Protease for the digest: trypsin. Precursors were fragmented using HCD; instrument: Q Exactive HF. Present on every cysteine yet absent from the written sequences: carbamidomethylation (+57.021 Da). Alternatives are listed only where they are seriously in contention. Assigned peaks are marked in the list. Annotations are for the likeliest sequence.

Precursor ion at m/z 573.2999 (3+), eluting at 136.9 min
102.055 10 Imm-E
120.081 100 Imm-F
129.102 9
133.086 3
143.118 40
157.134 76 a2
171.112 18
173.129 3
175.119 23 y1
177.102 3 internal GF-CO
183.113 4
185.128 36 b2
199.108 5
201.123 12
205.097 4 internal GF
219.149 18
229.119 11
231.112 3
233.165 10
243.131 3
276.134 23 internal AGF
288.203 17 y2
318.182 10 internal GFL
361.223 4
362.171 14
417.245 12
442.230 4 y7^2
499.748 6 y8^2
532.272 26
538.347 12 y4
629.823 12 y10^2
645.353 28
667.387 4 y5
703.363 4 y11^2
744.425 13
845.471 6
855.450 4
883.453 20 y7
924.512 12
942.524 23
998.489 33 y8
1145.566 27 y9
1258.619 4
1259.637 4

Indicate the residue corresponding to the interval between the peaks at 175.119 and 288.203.
The gap comes to 113.084. The residue that fits is leucine or isoleucine (L/I), residue mass 113.084.

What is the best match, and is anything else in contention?
ALAGFLFDSEEHLIR
Posterior probability: 99%

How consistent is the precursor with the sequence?
The calculated m/z is 573.3018, so the error is -3.3 ppm.

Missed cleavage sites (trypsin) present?
None present.

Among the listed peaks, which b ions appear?
b2.

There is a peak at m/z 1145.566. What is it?
Ion y9 is the peak at m/z 1145.566: the last 9 residues (FDSEEHLIR), charge 1+.